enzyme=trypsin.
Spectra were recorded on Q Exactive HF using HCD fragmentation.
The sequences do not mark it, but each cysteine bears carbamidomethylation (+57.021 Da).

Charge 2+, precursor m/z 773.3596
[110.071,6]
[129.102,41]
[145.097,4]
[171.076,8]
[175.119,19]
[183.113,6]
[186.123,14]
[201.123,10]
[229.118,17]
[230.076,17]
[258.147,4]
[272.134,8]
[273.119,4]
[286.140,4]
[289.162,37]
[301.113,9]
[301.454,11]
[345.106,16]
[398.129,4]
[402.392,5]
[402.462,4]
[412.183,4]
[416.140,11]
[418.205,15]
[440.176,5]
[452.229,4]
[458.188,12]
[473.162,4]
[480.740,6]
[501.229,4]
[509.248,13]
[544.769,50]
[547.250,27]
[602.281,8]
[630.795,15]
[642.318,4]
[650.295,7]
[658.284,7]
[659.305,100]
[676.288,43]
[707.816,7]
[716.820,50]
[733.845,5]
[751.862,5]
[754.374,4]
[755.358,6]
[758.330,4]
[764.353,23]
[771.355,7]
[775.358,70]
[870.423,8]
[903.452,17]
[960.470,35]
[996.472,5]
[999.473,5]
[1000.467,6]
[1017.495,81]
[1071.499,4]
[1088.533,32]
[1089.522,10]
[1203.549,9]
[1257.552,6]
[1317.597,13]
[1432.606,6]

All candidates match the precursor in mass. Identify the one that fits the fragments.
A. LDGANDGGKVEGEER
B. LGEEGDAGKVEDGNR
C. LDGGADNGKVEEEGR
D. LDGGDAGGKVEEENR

D: LDGGDAGGKVEEENR. Matched b and y fragment ions: 12 for A, 5 for B, 14 for C and 27 for D.

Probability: 99%
Marked peaks:
* 659.305 = y13++
* 1017.495 = y9
* 775.358 = y6
* 544.769 = y10++
* 716.820 = y14++
* 676.288 = y5
* 289.162 = y2
* 960.470 = y8
* 1088.533 = y10
* 547.250 = y4
* 764.353 = precursor-H2O++
* 175.119 = y1
* 903.452 = y7
* 229.118 = b2
* 230.076 = int DGG
* 345.106 = int DGGD
* 630.795 = y12++
* 418.205 = y3
* 186.123 = int GK
* 1317.597 = y13
* 509.248 = y9++
* 458.188 = b5
* 201.123 = a2
* 301.113 = int GGDA
* 1203.549 = y11
* 602.281 = y11++
* 870.423 = b10
* 272.134 = y2-NH3
* 771.355 = b9
* 707.816 = y14-H2O++
* 658.284 = y5-H2O
* 650.295 = y13-H2O++
* 1000.467 = y9-NH3
* 1257.552 = b13
* 480.740 = y8++
* 999.473 = b11
* 440.176 = b5-H2O
* 1071.499 = y10-NH3
* 258.147 = a3
* 758.330 = y6-NH3
* 452.229 = y7++
* 286.140 = b3